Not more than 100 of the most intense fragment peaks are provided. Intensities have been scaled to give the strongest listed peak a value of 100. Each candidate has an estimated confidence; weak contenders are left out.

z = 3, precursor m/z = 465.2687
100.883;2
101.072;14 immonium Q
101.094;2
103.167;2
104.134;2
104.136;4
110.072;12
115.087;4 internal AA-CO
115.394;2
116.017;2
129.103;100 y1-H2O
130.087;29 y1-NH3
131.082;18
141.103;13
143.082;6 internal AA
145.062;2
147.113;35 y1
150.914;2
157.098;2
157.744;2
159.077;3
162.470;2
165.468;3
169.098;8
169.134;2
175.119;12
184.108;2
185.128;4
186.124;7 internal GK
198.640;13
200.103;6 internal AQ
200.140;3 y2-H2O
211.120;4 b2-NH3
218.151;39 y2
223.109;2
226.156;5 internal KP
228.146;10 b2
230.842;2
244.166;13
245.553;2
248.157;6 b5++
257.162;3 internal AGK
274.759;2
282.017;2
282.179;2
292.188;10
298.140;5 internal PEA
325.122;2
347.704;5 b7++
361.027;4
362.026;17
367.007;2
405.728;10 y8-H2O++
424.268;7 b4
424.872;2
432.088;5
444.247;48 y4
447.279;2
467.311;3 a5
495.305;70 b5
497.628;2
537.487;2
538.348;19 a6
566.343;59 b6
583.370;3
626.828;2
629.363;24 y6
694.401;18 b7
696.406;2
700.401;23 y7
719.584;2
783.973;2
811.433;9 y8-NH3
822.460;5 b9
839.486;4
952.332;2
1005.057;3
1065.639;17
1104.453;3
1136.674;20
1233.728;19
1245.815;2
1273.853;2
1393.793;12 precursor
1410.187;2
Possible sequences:
1) ARPVAAQAGKPEAK: 0.99
Modifications: none
Chemical formula: C60H104N20O18
Monoisotopic mass: 1392.7837 Da
Precursor mass error: +0.4 ppm
Explained intensity: 68%
Bond coverage: 10 of 13
Species: Mus musculus
Residues whose order the peaks leave open: A1-R2, P3-V4, P11-E12

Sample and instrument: Organism: Mus musculus. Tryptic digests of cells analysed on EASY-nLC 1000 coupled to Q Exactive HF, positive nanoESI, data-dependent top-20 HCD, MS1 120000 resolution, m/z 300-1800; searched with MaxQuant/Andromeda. The peptides come from proteins digested with trypsin. Instrument | Q Exactive HF. The software merged each recognised isotope cluster into one peak at charge 1.